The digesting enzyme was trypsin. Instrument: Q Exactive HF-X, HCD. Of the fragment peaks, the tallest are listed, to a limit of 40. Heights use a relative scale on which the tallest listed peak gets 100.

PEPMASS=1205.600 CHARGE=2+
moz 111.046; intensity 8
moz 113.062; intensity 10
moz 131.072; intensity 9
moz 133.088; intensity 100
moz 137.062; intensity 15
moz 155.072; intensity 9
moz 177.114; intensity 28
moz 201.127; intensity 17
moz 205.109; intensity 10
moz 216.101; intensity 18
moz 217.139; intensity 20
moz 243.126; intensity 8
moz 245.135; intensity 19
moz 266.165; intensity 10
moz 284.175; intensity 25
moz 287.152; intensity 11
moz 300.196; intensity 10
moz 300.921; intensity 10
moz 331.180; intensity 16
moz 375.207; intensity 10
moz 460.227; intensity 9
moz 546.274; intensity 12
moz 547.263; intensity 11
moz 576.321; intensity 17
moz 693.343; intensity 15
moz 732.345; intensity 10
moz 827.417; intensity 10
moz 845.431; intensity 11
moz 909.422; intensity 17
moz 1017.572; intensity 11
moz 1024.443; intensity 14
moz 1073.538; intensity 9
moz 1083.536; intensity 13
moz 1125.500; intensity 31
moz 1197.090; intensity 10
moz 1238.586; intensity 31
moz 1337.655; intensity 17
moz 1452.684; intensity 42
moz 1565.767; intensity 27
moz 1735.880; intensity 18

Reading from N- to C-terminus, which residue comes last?
Lysine (K).

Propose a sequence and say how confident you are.
MLSQSQGLIDVLTDTDFFDHK (prob. 0.99)

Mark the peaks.
201.127 int(LS)
216.101 int(SQ)
217.139 a_2
245.135 b_2
266.165 y_2-H2O
284.175 y_2
460.227 b_4
546.274 y_4
547.263 b_5
693.343 y_5
732.345 b_7
827.417 b_8-H2O
845.431 b_8
909.422 y_7
1024.443 y_8
1073.538 b_10
1083.536 y_19²⁺
1125.500 y_9
1197.090 parent-NH3²⁺
1238.586 y_10
1337.655 y_11
1452.684 y_12
1565.767 y_13
1735.880 y_15

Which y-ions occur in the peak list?
y2, y4, y5, y7, y8, y9, y10, y11, y12, y13, y15 and y19.

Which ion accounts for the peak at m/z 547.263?
Peak m/z 547.263 -> b_5: the first 5 residues (MLSQS), charge 1+.

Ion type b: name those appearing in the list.
b2, b4, b5, b7, b8 and b10.

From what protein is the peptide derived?
UDP-galactopyranose mutase (glf, A0AB35FXB1, Leuconostoc gelidum), residues 213 to 233 (other genes whose proteins hold it: 1).